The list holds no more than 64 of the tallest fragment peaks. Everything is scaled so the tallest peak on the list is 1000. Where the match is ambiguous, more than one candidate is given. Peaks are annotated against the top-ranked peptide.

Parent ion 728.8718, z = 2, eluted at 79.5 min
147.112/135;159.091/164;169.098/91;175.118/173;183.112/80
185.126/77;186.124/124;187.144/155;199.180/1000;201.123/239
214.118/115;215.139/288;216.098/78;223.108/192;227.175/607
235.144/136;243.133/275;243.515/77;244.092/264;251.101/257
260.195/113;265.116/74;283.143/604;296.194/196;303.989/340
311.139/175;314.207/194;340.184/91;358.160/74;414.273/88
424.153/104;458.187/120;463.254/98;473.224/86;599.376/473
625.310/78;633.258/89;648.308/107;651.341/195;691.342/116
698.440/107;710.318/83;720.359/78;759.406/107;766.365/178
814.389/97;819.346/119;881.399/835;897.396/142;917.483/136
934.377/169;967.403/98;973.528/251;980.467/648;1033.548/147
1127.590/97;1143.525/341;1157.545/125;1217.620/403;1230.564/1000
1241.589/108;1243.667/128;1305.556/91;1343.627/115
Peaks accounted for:
mz,ion
175.118,y1 +R
651.341,y5
766.365,y6 +D
881.399,y7 +D
980.467,y8 +V
1143.525,y9 +Y
1230.564,y10 +S
1343.627,y11 +L
227.175,b2 +LL
314.207,b3 +S
296.194,b3-H2O
199.180,a2
720.359,p-NH3^2+
183.112,internal LS-H2O
201.123,internal LS
223.108,internal SY-CO
251.101,internal SY
463.254,internal LSYV
Rank 1: LLSYVDDESFIR 0.99
Modified residues: none
Formula: C66H101N15O22
Calculated mass: 1455.7246 Da
Precursor mass error: +3.1 ppm
Bonds covered: 8 of 11
Source protein: Glycogen phosphorylase, muscle form (PYGM, P79334)
Location: 522-533
Protein's organism: Bos taurus
Precursor neutral mass: 1455.729 Da
Residues the ladder does not order: E8-I11

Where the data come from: This one is from Bos taurus. Recorded for this sample: material: hypothalamic arcuate nucleus. The enzyme used for digestion was trypsin. Fragment spectra were generated by HCD and measured on Q Exactive HF.